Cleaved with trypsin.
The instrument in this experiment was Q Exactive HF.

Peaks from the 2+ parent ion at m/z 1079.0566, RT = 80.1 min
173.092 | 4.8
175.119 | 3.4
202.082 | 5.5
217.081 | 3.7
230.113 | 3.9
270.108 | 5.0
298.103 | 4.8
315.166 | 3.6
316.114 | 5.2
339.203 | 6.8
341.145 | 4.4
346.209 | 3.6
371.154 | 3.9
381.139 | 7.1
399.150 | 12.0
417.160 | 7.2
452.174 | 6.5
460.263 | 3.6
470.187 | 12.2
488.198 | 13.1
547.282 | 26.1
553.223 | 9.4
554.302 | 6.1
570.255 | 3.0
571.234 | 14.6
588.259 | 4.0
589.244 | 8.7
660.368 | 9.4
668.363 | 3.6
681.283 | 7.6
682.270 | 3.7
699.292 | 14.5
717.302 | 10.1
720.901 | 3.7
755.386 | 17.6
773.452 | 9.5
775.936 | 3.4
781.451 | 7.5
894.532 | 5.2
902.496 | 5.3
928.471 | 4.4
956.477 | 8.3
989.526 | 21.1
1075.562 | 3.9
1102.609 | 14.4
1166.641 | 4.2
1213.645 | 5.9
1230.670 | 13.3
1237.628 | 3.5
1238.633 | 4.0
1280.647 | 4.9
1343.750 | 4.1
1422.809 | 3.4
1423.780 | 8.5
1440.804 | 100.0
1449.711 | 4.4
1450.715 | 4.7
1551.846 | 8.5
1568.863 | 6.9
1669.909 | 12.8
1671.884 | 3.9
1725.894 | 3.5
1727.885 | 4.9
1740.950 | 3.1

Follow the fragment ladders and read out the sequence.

Precursor m/z = 1079.0566, charge = 2+, neutral mass = 2156.099 Da.

y-ion series, C-terminus onward, starting at 19.018 (water plus a proton):
y? 346.209: +327.191 = an unresolved gap
y? 547.282: +201.073 = a gap, perhaps N + S
y? 660.368: +113.086 = L/I
y? 773.452: +113.084 = L/I
y? 902.496: +129.044 = E
y? 989.526: +87.030 = S
y? 1102.609: +113.083 = L/I
y? 1230.670: +128.061 = Q
y? 1343.750: +113.080 = L/I
y? 1440.804: +97.054 = P
y? 1568.863: +128.059 = Q
y? 1669.909: +101.046 = T
y? 1740.950: +71.041 = A
From: last y ion; to: whole peptide (MH+); difference: 416.16 = an unresolved gap

b series read N-terminus first; origin at a proton (1.007):
b? 316.114: +315.107 = a gap, perhaps E + W
b? 417.160: +101.046 = T
b? 488.198: +71.038 = A
b? 589.244: +101.046 = T
b? 717.302: +128.058 = Q

Putting the steps together: (315.107 Da)TATQPLQLSELL(201.073 Da)(327.191 Da). This is not a full sequence. Leu and Ile weigh the same, so both are written L.

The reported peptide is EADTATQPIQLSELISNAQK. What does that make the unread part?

315.107 Da is EAD, whose residues add up to 315.107.
201.073 Da is SN, whose residues add up to 201.075.
327.191 Da is AQK, whose residues add up to 327.191.
The whole peptide comes to 2156.096 Da, against 2156.099 measured.

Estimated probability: 99%
Assigned peaks:
m/z 173.09: a2+
m/z 202.08: int SN
m/z 217.08: int DT
m/z 230.11: int TQ
m/z 298.10: b3-H2O+
m/z 315.17: int ISN
m/z 316.11: b3+
m/z 339.20: int QPI
m/z 346.21: y3+
m/z 399.15: b4-H2O+
m/z 417.16: b4+
m/z 470.19: b5-H2O+
m/z 488.20: b5+
m/z 547.28: y5+
m/z 571.23: b6-H2O+
m/z 589.24: b6+
m/z 660.37: y6+
m/z 668.36: int PIQLSE
m/z 699.29: b7-H2O+
m/z 717.30: b7+
m/z 720.90: y13++
m/z 773.45: y7+
m/z 775.94: y14-H2O++
m/z 902.50: y8+
m/z 989.53: y9+
m/z 1102.61: y10+
m/z 1213.65: y11-NH3+
m/z 1230.67: y11+
m/z 1343.75: y12+
m/z 1423.78: y13-NH3+
m/z 1440.80: y13+
m/z 1551.85: y14-NH3+
m/z 1568.86: y14+
m/z 1669.91: y15+
m/z 1740.95: y16+